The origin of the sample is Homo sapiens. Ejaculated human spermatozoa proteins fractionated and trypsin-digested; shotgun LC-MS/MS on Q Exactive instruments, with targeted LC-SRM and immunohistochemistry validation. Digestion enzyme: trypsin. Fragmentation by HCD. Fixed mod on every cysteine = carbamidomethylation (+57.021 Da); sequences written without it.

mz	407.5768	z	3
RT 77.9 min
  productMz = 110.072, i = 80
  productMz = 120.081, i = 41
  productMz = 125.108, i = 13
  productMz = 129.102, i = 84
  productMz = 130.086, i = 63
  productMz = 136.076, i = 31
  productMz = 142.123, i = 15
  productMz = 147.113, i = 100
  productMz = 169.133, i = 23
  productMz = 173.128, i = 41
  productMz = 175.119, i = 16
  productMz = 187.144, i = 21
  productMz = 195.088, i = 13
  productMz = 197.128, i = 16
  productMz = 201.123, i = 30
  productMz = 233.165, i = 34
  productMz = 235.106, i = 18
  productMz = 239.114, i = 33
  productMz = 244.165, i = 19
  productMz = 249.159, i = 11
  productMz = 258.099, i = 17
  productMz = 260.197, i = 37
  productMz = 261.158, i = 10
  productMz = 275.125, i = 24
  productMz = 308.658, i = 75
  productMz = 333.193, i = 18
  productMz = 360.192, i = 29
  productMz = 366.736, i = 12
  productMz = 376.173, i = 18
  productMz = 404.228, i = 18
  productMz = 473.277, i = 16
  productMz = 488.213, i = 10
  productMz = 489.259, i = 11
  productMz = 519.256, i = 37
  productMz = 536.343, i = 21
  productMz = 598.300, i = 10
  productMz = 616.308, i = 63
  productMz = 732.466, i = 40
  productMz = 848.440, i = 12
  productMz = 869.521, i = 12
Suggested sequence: LTHHPVYILK
Estimated confidence: 99%
PTMs: none | Calculated monoisotopic mass: 1219.7077 Da | Bonds covered: 6 of 9 | Protein match: Serine/threonine/tyrosine-interacting-like protein 1 (STYXL1, Q9Y6J8) | Neutral mass: 1219.709 Da | Order not shown by the fragments: L1-H3, P5-V6
Fragment ions: y1 (147.113) | y2 (260.197) | y3^2 (187.144) | y4 (536.343) | y6 (732.466) | y6^2 (366.736) | y7 (869.521) | b4 (489.259) | b7 (848.440) | y1-H2O (129.102) | y1-NH3 (130.086) | b2-H2O (197.128) | internal PVY (360.192) | internal THH (376.173) | internal PVYI (473.277) | immonium H (110.072) | immonium Y (136.076)